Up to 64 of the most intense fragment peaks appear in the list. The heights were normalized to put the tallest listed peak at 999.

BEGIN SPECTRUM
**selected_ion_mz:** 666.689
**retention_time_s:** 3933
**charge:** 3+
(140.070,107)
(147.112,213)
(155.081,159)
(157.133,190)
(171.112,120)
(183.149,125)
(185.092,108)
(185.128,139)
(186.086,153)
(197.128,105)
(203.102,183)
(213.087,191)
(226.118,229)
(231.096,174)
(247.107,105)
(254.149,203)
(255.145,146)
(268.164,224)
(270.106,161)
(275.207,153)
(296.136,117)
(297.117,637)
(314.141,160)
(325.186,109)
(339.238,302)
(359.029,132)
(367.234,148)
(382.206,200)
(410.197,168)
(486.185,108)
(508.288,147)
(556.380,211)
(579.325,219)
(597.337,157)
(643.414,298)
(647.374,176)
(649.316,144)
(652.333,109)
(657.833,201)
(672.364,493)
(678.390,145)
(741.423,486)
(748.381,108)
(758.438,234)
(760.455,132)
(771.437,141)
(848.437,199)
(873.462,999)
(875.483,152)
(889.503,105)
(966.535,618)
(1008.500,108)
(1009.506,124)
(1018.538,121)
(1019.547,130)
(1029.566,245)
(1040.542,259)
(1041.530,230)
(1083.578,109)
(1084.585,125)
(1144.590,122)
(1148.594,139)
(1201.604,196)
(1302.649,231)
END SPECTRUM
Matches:
  QGQIVAVTGDGVN[Deamidated]DSPALKK	0.99
Modified residues: deamidation on N13
Intensity explained: 43%
Bond coverage: 13 of 19
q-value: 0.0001
Stretches of unproven order: Q1-G2, I4-A6, G11-V12, P16-L18
Peak assignments: 147.11 is y1 | 157.13 is int(AL-CO) | 171.11 is int(VA) | 185.09 is int(SP) | 185.13 is int(AL) | 186.09 is b2 | 275.21 is y2 | 296.14 is b3-H2O | 297.12 is b3-NH3 | 314.14 is b3 | 410.20 is b4-NH3 | 508.29 is b5-H2O | 556.38 is y5 | 579.33 is b6-H2O | 597.34 is b6 | 643.41 is y6 | 678.39 is b7-H2O | 758.44 is y7 | 873.46 is y8 | 1008.50 is b11-H2O | 1009.51 is b11-H2O isotope | 1029.57 is y10 | 1144.59 is y11 | 1201.60 is y12 | 1302.65 is y13

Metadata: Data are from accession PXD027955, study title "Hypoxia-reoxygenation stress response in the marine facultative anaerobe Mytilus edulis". This sample is of Mytilus edulis origin. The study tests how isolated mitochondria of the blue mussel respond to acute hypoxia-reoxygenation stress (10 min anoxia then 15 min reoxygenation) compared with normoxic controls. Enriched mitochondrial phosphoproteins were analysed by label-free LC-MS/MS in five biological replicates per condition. Sample details: material: digestive gland mitochondria; extract: phosphoprotein enrichment; treatment: normoxic control. Protein digestion was performed with trypsin. MS used: Q Exactive.